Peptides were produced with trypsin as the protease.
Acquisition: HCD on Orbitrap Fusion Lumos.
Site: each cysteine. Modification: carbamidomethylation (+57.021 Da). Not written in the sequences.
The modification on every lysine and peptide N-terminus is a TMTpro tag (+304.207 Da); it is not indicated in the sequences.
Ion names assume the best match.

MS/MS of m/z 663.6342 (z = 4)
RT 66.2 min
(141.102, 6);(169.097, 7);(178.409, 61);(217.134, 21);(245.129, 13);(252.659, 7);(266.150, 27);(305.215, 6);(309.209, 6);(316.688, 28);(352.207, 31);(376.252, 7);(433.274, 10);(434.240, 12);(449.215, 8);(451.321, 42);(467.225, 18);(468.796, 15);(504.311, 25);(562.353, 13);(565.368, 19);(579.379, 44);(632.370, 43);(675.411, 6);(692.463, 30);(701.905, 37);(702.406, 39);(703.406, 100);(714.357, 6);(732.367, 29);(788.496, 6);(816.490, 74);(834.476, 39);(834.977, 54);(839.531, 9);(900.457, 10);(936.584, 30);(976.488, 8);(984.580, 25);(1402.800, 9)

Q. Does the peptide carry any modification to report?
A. Modifications to report: none.

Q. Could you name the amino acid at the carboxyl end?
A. Lysine, i.e. K.

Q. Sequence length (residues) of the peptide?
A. Length: 21 residues.

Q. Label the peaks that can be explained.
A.
451.321,y1
579.379,y2
692.463,y3
839.531,y4
936.584,y5
468.796,y5++
1402.800,y10
701.905,y10++
834.476,y13++
376.252,b1
433.274,b2
504.311,b3
632.370,b4
703.406,b5
816.490,b6
984.580,b8
562.353,y2-NH3
675.411,a5
788.496,a6
141.102,internal PA-CO
169.097,internal PA
217.134,internal PF-CO
245.129,internal PF
266.150,internal PAP
434.240,internal PAPPA
467.225,internal PPGSQ
305.215,tag ion
702.406,y10++ isotope
834.977,y13++ isotope

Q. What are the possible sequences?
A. {"AGAQALPAPPAPPGSQPFLQK": 0.99}

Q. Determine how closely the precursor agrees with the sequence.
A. The m/z should be 663.6346 in theory, so the error is -0.6 ppm.

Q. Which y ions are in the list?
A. y1, y2, y3, y4, y5, y10 and y13.